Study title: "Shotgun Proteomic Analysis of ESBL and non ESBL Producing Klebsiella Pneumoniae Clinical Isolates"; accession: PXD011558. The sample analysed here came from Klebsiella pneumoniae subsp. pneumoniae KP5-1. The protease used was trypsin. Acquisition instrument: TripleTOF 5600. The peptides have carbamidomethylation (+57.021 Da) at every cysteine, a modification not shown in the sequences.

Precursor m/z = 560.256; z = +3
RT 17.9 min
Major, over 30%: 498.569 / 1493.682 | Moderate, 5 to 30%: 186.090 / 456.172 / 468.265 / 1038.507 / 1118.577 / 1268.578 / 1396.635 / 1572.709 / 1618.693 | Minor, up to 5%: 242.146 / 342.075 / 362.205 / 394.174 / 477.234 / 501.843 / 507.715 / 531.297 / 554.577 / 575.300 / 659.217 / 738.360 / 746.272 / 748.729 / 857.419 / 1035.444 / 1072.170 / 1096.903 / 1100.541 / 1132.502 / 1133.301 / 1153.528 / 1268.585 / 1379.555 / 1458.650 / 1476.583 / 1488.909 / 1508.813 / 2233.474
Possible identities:
1. ANPQDDYRLEDGASK (firm)
Elemental formula: C69H107N21O28 | Calculated mass: 1677.7594 Da | Share of listed intensity explained: 67% | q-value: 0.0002 | Order not fixed by the main ion series: A1-N2, Y7-E10, G12-K15
Fragment annotation: [(1493.682, "y13"), (498.569, "y13+++"), (186.090, "b2"), (1038.507, "y9"), (1396.635, "y12"), (456.172, "internal-PQDD"), (1268.578, "y11"), (362.205, "y4"), (554.577, "prec-NH3+++"), (1153.528, "y10"), (738.360, "y13-H2O++"), (394.174, "b4-NH3"), (477.234, "y5")]